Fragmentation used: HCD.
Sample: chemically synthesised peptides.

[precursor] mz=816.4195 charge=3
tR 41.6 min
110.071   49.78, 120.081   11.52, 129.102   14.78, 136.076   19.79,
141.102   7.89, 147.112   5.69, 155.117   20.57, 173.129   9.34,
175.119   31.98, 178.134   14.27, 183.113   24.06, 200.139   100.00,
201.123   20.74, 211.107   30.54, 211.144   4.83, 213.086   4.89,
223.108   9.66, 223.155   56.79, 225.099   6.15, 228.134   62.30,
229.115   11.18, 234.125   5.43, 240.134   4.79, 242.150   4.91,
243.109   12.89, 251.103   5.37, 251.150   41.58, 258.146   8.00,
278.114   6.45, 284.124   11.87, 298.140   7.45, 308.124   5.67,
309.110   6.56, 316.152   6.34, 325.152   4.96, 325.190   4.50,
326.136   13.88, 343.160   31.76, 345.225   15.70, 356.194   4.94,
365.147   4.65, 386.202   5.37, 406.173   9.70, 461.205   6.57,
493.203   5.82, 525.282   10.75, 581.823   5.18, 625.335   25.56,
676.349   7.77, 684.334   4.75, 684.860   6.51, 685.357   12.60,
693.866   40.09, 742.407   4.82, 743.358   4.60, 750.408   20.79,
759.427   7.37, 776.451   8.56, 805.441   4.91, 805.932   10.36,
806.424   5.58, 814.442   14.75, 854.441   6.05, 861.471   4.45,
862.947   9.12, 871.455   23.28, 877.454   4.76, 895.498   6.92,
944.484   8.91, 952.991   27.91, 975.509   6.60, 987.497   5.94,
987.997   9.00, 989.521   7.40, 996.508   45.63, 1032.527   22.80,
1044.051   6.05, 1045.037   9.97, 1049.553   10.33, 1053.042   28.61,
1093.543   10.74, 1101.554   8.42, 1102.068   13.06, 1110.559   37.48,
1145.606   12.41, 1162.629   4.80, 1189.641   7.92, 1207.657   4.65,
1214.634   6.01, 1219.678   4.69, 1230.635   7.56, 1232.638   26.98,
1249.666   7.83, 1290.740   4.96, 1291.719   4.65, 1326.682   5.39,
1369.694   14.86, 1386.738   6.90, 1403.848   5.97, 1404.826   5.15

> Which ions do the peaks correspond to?
y1 (175.119); y3 (345.225); y6 (776.451); y9 (1049.553); y9 2+ (525.282); y10 (1162.629); y10 2+ (581.823); y11 (1249.666); y11 2+ (625.335); y12 (1386.738); y12 2+ (693.866); y13 2+ (750.408); y14 2+ (814.442); y15 2+ (871.455); y16 2+ (952.991); y17 2+ (996.508); y18 2+ (1053.042); y19 2+ (1110.559); b2 (228.134); b3 (343.160); y6-NH3 (759.427); y8-NH3 (975.509); y9-NH3 (1032.527); y10-NH3 (1145.606); y11-NH3 (1232.638); y12-NH3 (1369.694); y12-H2O 2+ (684.860); y12-NH3 2+ (685.357); y14-H2O 2+ (805.441); y14-NH3 2+ (805.932); y15-NH3 2+ (862.947); y16-NH3 2+ (944.484); y17-H2O 2+ (987.497); y17-NH3 2+ (987.997); y18-H2O 2+ (1044.051); y19-H2O 2+ (1101.554); y19-NH3 2+ (1102.068); b2-NH3 (211.107); b3-H2O (325.152); b3-NH3 (326.136); a2 (200.139); internal-LS-CO (173.129); internal-LS-H2O (183.113); internal-LS (201.123); internal-SY-CO (223.108); internal-LH-CO (223.155); internal-HS (225.099); internal-SLG-H2O (240.134); internal-QL (242.150); internal-NQ (243.109); internal-SY (251.103); internal-LH (251.150); internal-SLG (258.146); internal-YN (278.114); internal-DLS-H2O (298.140); internal-DLS (316.152); internal-NQL (356.194); internal-SYN (365.147); internal-YNQ (406.173); internal-SYNQ (493.203); immonium H (110.071); immonium F (120.081); immonium Y (136.076)

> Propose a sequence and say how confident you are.
NLDLSYNQLHSLGSEQFRGLR [confident, 99%]

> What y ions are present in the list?
y1, y3, y6, y9, y10, y11, y12, y13, y14, y15, y16, y17, y18 and y19.

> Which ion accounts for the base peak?
At m/z 200.139: a2, corresponding to the first 2 residues (NL), charge 1+, minus CO.

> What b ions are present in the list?
b2 and b3.

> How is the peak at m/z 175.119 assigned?
The ion y1 gives the peak at m/z 175.119; it corresponds to the last residue (R), charge 1+.